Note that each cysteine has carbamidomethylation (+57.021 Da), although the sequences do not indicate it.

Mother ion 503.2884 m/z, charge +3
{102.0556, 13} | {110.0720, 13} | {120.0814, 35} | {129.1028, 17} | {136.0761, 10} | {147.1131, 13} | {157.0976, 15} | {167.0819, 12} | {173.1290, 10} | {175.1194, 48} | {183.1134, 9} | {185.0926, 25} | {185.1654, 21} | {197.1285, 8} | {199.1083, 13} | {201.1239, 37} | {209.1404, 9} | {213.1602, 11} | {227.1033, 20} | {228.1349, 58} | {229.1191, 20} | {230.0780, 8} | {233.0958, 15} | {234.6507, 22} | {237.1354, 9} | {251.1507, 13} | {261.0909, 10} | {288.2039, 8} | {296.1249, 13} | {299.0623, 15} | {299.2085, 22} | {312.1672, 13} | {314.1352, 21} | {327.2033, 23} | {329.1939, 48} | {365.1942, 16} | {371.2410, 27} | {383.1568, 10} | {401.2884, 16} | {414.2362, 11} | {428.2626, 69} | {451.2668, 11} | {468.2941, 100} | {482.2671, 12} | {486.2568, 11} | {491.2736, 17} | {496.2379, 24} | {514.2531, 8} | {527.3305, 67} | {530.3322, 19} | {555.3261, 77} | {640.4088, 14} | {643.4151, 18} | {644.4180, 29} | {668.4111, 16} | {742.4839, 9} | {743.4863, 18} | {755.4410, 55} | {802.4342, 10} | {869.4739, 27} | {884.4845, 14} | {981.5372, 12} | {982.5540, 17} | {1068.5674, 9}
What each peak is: {"immonium E": 102.06, "y1": 175.12, "b3": 228.13, "y4++": 234.65, "int SPE-H2O": 296.12, "a4": 299.21, "int SPE": 314.14, "b4": 327.20, "y3": 371.24, "y4-NH3": 451.27, "y4": 468.29, "y9-H2O++": 482.27, "y9++": 491.27, "int PESLS": 514.25, "y5": 555.33, "y6": 668.41, "y7": 755.44, "y8": 884.48, "y9": 981.54, "y10": 1068.57}
Plausible peptides:
1. GGLVISPESLSPPVR (firm, 99%)
Formula: C67H114N18O21; Error: +1.8 ppm; Intensity explained: 41%; Bond coverage: 11 of 14; From protein: Acyl-CoA dehydrogenase family member 10 (ACAD10, Q6JQN1); Species: Homo sapiens; Residues whose order the peaks leave open: G1-L3, P13-V14

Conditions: The sample is from Homo sapiens. Recorded for this sample: material: kidney tissue; method: LC-MS/MS, Q Exactive HF. Digestion was done with trypsin. Fragmentation = HCD.